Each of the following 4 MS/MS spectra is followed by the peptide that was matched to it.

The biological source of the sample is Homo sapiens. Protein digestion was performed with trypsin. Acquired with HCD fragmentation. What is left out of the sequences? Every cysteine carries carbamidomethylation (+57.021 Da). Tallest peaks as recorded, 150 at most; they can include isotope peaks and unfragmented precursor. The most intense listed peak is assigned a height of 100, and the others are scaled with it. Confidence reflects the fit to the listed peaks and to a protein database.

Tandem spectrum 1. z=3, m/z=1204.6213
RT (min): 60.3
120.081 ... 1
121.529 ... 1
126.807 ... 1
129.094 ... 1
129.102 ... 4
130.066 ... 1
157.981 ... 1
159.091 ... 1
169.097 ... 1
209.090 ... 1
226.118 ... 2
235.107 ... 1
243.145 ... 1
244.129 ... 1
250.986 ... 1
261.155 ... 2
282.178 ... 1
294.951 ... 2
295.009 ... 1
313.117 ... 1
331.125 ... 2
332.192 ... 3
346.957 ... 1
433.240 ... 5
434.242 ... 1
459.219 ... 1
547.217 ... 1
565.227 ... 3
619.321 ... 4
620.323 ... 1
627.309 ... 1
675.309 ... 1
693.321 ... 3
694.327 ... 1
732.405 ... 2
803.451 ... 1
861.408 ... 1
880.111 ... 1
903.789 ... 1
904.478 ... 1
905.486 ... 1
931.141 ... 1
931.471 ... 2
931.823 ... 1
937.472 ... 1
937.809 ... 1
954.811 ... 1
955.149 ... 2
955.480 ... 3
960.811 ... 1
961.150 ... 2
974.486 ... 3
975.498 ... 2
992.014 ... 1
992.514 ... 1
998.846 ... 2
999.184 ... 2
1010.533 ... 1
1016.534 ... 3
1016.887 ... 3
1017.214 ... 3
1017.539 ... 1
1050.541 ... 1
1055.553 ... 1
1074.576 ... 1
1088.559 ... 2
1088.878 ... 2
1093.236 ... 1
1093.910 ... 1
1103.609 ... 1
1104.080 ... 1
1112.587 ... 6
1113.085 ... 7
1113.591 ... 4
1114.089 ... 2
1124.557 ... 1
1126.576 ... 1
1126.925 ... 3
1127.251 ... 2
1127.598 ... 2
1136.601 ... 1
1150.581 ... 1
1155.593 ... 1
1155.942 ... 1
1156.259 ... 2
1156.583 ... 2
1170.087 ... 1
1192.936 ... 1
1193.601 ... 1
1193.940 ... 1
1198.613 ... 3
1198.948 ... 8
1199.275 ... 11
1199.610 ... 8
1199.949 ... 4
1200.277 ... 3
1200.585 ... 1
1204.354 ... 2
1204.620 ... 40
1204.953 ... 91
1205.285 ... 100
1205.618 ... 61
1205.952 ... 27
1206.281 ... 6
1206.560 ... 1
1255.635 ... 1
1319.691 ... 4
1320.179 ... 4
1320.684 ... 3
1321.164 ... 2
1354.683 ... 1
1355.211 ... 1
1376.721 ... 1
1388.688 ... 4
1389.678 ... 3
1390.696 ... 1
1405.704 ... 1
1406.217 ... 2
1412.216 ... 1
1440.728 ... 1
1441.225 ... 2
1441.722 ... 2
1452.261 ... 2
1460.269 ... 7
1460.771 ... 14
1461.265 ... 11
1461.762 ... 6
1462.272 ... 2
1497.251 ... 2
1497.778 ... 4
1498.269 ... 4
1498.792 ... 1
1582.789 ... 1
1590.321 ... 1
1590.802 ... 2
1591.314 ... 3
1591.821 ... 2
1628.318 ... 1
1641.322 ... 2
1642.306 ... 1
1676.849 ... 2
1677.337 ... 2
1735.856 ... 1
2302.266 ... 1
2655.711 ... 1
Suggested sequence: FSTGGDKPAIWLDAGIHAREWVTQATALWTANK (prob. 90%)
Mods: none; Protein match: Carboxypeptidase A2 (CPA2, P48052); Location: 163-195; Species: Homo sapiens
Peaks accounted for: imm(F) = 120.081, y1-H2O = 129.102, imm(W) = 159.091, internal PA = 169.097, b2 = 235.107, y2-H2O = 243.145, y2-NH3 = 244.129, y2 = 261.155, internal TGGD = 331.125, y3 = 332.192, y4 = 433.240, y4 13C = 434.242, b6-H2O = 547.217, b6 = 565.227, y5 = 619.321, y5 13C = 620.323, b7-H2O = 675.309, b7 = 693.321, b7 13C = 694.327, y6 = 732.405, y7 = 803.451, b9 = 861.408, y8 = 904.478, y8 13C = 905.486, b10 = 974.486, b10 13C = 975.498, y17(2+) = 992.014, y17(2+) 13C = 992.514, y20-NH3(2+) = 1104.080, y20(2+) = 1112.587, y20(2+) 13C = 1113.085, y20(2+) 13C2 = 1113.591, y20(2+) 13C3 = 1114.089, y32(3+) = 1155.593, y21(2+) = 1170.087, prec-H2O(3+) = 1198.613, prec-NH3(3+) = 1198.948, prec-NH3(3+) 13C = 1199.275, prec-NH3(3+) 13C2 = 1199.610, prec-NH3(3+) 13C3 = 1199.949, prec(3+) = 1204.620, prec(3+) 13C = 1204.953, prec(3+) 13C2 = 1205.285, prec(3+) 13C3 = 1205.618, b12-H2O = 1255.635, y23(2+) = 1319.691, b25(2+) = 1354.683, b13 = 1388.688, b27(2+) = 1440.728, b27(2+) 13C = 1441.225, b27(2+) 13C2 = 1441.722, y26(2+) = 1460.269, y26(2+) 13C = 1460.771, y26(2+) 13C2 = 1461.265, y26(2+) 13C3 = 1461.762, b28(2+) = 1497.251, b29(2+) = 1590.321

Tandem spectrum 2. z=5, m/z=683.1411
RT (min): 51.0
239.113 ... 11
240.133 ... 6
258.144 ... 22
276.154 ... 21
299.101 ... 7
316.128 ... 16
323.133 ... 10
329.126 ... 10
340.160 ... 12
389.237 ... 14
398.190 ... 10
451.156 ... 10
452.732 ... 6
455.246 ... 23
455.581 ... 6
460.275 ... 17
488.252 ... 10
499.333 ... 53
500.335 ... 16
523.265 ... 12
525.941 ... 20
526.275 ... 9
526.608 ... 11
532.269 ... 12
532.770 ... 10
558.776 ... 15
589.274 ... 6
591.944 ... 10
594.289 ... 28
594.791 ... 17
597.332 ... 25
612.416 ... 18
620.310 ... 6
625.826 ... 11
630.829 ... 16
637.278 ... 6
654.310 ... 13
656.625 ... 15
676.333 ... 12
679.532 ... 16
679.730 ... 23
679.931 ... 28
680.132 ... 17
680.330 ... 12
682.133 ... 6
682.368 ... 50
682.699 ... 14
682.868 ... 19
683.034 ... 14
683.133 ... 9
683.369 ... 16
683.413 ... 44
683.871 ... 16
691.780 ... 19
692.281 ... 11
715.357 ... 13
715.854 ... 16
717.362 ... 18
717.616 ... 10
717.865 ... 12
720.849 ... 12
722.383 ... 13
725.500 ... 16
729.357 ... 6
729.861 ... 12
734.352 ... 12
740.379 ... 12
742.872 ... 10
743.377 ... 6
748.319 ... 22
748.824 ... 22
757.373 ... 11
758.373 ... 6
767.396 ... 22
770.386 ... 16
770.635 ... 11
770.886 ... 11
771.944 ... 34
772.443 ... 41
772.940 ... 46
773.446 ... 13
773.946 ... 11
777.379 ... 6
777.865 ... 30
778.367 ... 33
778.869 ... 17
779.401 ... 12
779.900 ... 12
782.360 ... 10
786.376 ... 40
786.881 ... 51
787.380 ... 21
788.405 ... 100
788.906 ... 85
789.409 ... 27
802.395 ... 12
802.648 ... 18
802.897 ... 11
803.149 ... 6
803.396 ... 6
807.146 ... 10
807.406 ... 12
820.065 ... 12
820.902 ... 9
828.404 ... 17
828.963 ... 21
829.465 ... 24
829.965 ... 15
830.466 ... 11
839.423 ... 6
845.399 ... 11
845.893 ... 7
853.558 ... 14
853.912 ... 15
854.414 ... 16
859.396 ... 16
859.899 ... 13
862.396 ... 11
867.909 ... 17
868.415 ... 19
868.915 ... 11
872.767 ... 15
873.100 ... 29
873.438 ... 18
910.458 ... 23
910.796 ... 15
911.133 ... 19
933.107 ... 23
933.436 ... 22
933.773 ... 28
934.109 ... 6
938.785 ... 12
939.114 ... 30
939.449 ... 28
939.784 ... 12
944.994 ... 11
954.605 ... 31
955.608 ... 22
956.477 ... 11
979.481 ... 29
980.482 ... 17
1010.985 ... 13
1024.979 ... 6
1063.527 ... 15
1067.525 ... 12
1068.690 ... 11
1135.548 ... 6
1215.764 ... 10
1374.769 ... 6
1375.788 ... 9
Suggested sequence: WEQTHLTYRIENYTPDLPRADVDHAIEK isolated at M+1 (prob. 90%)
Mods: none; Protein match: Interstitial collagenase (MMP1, P03956); Location: 109-136; Species: Homo sapiens
Peaks accounted for: y2-H2O = 258.144, y2 = 276.154, b2 = 316.128, y3 = 389.237, b6(2+) = 398.190, y12(3+) = 455.246, y12(3+) 13C = 455.581, y4 = 460.275, y14(3+) = 525.941, y14(3+) 13C = 526.275, y14(3+) 13C2 = 526.608, y5 = 597.332, y11(2+) = 625.826, prec-NH3(5+) = 679.532, prec-NH3(5+) 13C = 679.730, prec-NH3(5+) 13C2 = 679.931, prec-NH3(5+) 13C3 = 680.132, b11-NH3(2+) = 720.849, b11(2+) = 729.357, b11(2+) 13C = 729.861, b12-NH3(2+) = 777.865, b12-NH3(2+) 13C = 778.367, b12-NH3(2+) 13C2 = 778.869, y14-H2O(2+) = 779.401, y14-H2O(2+) 13C = 779.900, b12(2+) = 786.376, b12(2+) 13C = 786.881, b12(2+) 13C2 = 787.380, y14(2+) = 788.405, y14(2+) 13C = 788.906, y14(2+) 13C2 = 789.409, b13-NH3(2+) = 859.396, b13-NH3(2+) 13C = 859.899, b13(2+) = 867.909, b13(2+) 13C = 868.415, b13(2+) 13C2 = 868.915, y22(3+) = 872.767, y22(3+) 13C = 873.100, y22(3+) 13C2 = 873.438, y23(3+) = 910.458, y23(3+) 13C = 910.796, y23(3+) 13C2 = 911.133, b23(3+) = 938.785, b23(3+) 13C = 939.114, b23(3+) 13C2 = 939.449, b23(3+) 13C3 = 939.784, y9-H2O = 979.481, y9-H2O 13C = 980.482

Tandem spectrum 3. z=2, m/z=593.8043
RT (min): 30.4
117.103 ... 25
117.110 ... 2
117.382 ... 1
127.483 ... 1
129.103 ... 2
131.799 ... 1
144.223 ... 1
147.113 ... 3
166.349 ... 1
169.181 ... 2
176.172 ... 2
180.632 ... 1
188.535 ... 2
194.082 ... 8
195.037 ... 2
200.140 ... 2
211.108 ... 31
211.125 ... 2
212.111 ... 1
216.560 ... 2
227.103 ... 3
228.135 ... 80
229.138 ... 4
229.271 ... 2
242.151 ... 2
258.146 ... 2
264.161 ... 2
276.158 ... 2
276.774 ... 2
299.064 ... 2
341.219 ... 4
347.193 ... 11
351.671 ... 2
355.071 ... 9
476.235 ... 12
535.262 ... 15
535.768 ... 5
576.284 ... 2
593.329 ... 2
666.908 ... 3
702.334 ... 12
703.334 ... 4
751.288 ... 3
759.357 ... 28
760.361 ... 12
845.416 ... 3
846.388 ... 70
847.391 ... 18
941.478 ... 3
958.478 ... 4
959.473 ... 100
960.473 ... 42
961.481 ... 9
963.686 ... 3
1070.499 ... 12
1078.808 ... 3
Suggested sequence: VQLSGPQ[+0.9840]EAEK (prob. 99%)
Mods: deamidation on Q7; Protein match: COP9 signalosome complex subunit 3 (COPS3, Q9UNS2); Location: 326-336; Species: Homo sapiens
Peaks accounted for: y1-H2O = 129.103, y1 = 147.113, a2 = 200.140, b2-NH3 = 211.108, b2-NH3 13C = 212.111, internal PQ[+0.9840] = 227.103, b2 = 228.135, b2 13C = 229.138, internal QL = 242.151, y2-H2O = 258.146, y2 = 276.158, b3 = 341.219, y3 = 347.193, y6(2+) = 351.671, y4 = 476.235, y10-H2O(2+) = 535.262, y10-H2O(2+) 13C = 535.768, y6 = 702.334, y6 13C = 703.334, y7 = 759.357, y7 13C = 760.361, y8 = 846.388, y8 13C = 847.391, y9 = 959.473, y9 13C = 960.473, y9 13C2 = 961.481, y10-NH3 = 1070.499

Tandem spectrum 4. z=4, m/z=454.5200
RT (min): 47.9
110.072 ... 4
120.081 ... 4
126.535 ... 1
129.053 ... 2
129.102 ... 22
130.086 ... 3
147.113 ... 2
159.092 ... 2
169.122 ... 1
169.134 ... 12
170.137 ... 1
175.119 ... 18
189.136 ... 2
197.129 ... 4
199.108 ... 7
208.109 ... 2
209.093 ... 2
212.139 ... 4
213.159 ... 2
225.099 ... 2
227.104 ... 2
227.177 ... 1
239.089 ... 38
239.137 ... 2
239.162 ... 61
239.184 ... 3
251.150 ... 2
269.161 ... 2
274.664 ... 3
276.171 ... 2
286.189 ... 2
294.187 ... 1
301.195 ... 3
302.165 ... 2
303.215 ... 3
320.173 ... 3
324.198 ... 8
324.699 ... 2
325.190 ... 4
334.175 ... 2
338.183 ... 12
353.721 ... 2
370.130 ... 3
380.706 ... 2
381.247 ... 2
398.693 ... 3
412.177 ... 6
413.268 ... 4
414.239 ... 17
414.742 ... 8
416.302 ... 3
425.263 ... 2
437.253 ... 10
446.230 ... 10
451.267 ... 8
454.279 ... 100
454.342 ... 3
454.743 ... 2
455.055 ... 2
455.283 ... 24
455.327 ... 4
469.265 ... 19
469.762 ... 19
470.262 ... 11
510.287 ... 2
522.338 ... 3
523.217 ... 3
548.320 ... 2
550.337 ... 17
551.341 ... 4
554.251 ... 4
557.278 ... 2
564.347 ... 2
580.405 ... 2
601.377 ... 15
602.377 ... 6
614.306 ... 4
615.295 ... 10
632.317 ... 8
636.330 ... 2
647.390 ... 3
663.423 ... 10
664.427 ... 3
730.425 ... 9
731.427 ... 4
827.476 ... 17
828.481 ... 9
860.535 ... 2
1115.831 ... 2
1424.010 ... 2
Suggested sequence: ISHLVLPVQPENALKR isolated at M+1 (prob. 85%) / something else (prob. 15%)
Mods: none; Protein match: Torsin-1A-interacting protein 1 (TOR1AIP1, Q5JTV8); Location: 564-579; Species: Homo sapiens
Peaks accounted for: imm(H) = 110.072, y1 = 175.119, y2-NH3 = 286.189, y5(2+) = 301.195, y2 = 303.215, b3-H2O = 320.173, internal PVQ = 325.190, b3 = 338.183, y7(2+) = 414.239, y7(2+) 13C = 414.742, y3 = 416.302, internal SHLV = 437.253, b4 = 451.267, y8-H2O(2+) = 469.265, y8-NH3(2+) = 469.762, y8-NH3(2+) 13C = 470.262, a5 = 522.338, b5 = 550.337, b5 13C = 551.341, y5 = 601.377, y5 13C = 602.377, b6 = 663.423, b6 13C = 664.427, y6 = 730.425, y6 13C = 731.427, y7 = 827.476, y7 13C = 828.481